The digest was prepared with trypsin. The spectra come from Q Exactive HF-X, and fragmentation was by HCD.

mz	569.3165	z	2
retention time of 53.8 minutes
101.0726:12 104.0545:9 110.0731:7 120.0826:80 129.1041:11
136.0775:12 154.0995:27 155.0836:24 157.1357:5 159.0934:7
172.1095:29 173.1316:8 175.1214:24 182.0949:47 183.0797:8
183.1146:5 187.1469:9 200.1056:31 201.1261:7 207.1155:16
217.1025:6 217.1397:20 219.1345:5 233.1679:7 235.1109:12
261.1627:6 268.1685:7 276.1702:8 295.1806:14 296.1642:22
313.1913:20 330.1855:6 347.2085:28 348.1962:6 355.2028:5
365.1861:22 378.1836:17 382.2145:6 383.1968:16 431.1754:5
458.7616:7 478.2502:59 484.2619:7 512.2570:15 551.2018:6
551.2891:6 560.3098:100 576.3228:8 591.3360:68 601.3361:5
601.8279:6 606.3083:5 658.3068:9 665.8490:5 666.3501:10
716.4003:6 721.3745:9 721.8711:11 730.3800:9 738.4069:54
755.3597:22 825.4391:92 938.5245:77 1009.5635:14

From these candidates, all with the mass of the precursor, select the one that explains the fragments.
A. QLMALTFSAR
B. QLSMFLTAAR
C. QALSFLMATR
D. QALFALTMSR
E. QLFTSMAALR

The answer is C.

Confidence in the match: very strong, 99%
Annotation: 101.0726 a1, 104.0545 imm M, 120.0826 imm F, 172.1095 a2, 173.1316 int. LS-CO, 175.1214 y1, 182.0949 b2-H2O, 183.0797 b2-NH3, 183.1146 int. LS-H2O, 200.1056 b2, 201.1261 int. LS, 207.1155 int. SF-CO, 233.1679 int. FL-CO, 235.1109 int. SF, 261.1627 int. FL, 276.1702 y2, 295.1806 b3-H2O, 296.1642 b3-NH3, 313.1913 b3, 330.1855 y3-NH3, 347.2085 y3, 348.1962 int. LSF, 382.2145 b4-H2O, 383.1968 b4-NH3, 478.2502 y4, 560.3098 prec-H2O²⁺, 591.3360 y5, 721.3745 y6-NH3, 738.4069 y6, 825.4391 y7, 938.5245 y8, 1009.5635 y9